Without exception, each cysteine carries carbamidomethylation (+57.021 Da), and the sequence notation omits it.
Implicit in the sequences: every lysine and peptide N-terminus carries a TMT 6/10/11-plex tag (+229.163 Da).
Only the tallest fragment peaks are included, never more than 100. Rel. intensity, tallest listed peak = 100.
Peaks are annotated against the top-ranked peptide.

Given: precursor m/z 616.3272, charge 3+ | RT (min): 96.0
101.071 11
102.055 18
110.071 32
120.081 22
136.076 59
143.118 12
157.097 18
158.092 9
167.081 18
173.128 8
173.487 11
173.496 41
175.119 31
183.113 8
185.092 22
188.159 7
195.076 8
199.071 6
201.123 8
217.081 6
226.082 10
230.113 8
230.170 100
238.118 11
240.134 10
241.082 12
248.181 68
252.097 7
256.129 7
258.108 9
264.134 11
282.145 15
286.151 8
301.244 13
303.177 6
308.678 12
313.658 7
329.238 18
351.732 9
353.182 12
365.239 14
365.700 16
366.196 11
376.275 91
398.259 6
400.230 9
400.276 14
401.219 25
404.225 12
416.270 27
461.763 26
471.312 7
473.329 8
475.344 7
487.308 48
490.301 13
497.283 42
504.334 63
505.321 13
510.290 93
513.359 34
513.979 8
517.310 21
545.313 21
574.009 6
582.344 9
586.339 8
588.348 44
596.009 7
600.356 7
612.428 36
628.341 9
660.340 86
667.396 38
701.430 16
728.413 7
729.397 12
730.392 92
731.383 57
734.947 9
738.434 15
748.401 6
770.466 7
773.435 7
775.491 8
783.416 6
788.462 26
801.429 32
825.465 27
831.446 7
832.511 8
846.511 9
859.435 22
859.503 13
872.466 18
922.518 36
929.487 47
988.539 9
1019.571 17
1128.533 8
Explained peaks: 230.170 = tag ion, 660.340 = b4, 731.383 = b5, 588.348 = y5, 175.119 = y1, 416.270 = b2, 788.462 = y7, 859.435 = b6, 517.310 = y4, 545.313 = b3, 102.055 = imm(E), 701.430 = y6, 859.503 = y8, 404.225 = y3, 101.071 = imm(Q), 988.539 = y9, 158.092 = y1-NH3, 1128.533 = b9-H2O, 286.151 = y2-NH3, 831.446 = a6, 303.177 = y2, 398.259 = b2-H2O
Possible identities:
* SVEDAQEASLALTQR [98%]
Modified residues: only the fixed ones
Molecular formula: C74[13C]4H132N21[15N]O29
Theoretical neutral mass: 1845.9635 Da
Matched intensity: 27%
Bonds covered: 13 of 14
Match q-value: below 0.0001
Observed mass: 1845.960 Da
Further peaks fit a co-eluting peptide: VSAENAAGLSEPSPPSAYQK (4+), giving 376.275 = y1, 487.308 = b3, 504.334 = y2, 667.396 = y3, 730.392 = b5, 738.434 = y4, 801.429 = b6, 825.465 = y5, 872.466 = b7, 922.518 = y6, 929.487 = b8, 1019.571 = y7

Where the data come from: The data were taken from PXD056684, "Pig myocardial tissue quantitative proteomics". Source species: Sus scrofa domesticus. Sample details: strain: Large White; material: myocardial tissue. Protease used: trypsin. Fragment spectra were generated by HCD and measured on Orbitrap Fusion.